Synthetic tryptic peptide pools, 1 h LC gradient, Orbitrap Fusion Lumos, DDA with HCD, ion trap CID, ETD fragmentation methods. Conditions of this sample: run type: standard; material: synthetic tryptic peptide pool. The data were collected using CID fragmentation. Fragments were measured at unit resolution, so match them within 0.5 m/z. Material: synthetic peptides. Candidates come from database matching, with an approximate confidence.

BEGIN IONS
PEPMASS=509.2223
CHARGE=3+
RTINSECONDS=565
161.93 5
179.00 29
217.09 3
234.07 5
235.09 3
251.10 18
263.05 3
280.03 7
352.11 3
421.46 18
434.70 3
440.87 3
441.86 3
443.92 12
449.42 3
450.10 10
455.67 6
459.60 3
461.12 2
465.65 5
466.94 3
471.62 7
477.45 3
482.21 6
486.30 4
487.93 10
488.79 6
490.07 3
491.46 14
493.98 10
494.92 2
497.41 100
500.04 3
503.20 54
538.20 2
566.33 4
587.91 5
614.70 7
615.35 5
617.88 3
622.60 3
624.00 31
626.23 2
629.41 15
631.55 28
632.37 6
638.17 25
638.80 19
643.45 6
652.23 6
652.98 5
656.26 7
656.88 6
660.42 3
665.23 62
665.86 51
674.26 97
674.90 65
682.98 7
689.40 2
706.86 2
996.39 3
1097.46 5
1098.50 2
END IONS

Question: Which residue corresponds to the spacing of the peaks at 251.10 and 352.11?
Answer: Observed 101.01, residue mass 101.05, matched to threonine (T).

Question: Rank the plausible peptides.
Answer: IHTGEKPHAC(+57.02)DTC(+57.02)
Estimated probability: 99%
Lower-ranked matches: none

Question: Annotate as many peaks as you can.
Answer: 179.00 (y1); 251.10 (b2); 280.03 (y2); 352.11 (b3); 421.46 (y7-H2O++); 450.10 (b12+++); 503.20 (parent-H2O+++); 538.20 (b5); 566.33 (b10++); 587.91 (y10++); 624.00 (b11++); 626.23 (y5); 629.41 (y11-H2O++); 638.17 (y11++); 665.23 (b12-H2O++); 674.26 (b12++); 706.86 (y12++)

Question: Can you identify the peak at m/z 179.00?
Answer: m/z 179.00 is due to y1, that is, the last residue (C), charge 1+.

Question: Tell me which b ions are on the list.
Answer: b2, b3, b5, b10, b11 and b12.